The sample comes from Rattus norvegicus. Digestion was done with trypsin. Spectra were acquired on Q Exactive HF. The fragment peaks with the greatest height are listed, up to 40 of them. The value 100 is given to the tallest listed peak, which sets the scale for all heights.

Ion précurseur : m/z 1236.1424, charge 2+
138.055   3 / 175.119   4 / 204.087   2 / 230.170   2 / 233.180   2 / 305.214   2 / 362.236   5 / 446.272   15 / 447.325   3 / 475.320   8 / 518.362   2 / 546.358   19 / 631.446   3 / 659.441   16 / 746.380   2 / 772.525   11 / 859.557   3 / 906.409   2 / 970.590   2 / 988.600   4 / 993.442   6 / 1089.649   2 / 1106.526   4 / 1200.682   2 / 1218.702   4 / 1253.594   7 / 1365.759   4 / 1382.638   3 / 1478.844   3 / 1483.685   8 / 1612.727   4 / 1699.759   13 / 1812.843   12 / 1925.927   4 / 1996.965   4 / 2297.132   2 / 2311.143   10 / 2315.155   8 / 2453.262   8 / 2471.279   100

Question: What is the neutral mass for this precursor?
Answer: That works out to 2470.270 Da: (m/z − 1.00728) × 2.

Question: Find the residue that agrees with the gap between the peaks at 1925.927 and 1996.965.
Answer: Between the peaks lies a gap of 71.038, matching alanine (A), for which the residue mass is 71.037.

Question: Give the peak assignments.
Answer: 175.119 = y1+ +R, 446.272 = y4+ +ASI, 746.380 = y7+ +AND, 906.409 = y8+ +C[Carbamidomethyl], 993.442 = y9+ +S, 1106.526 = y10+ +L, 1253.594 = y11+ +F, 1382.638 = y12+ +E, 1483.685 = y13+ +T, 1612.727 = y14+ +E, 1699.759 = y15+ +S, 1812.843 = y16+ +L, 1925.927 = y17+ +I, 1996.965 = y18+ +A, 362.236 = b1+ +[TMTpro]-G, 475.320 = b2+ +L, 546.358 = b3+ +A, 659.441 = b4+ +I, 772.525 = b5+ +L, 859.557 = b6+ +S, 988.600 = b7+ +E, 1089.649 = b8+ +T, 1365.759 = b10+ +EF, 1478.844 = b11+ +L, 970.590 = b7-H2O+, 1200.682 = b9-H2O+, 447.325 = a2+, 518.362 = a3+, 631.446 = a4+, 2471.279 = prec+, 305.214 = tag ion

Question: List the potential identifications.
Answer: [TMTpro]-GLAILSETEFLSC[Carbamidomethyl]ANDASIR (confidence 0.99)

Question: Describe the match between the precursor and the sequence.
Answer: Calculation gives m/z 1236.1422, hence an error of +0.2 ppm.

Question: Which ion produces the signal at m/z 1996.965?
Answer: That peak, m/z 1996.965, is y18+: the last 18 residues (AILSETEFLSCANDASIR), charge 1+.

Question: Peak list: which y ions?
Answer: y1, y4, y7, y8, y9, y10, y11, y12, y13, y14, y15, y16, y17 and y18.

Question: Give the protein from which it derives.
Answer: Phospholipase A-2-activating protein (Plaa, P54319), residues 196 to 215.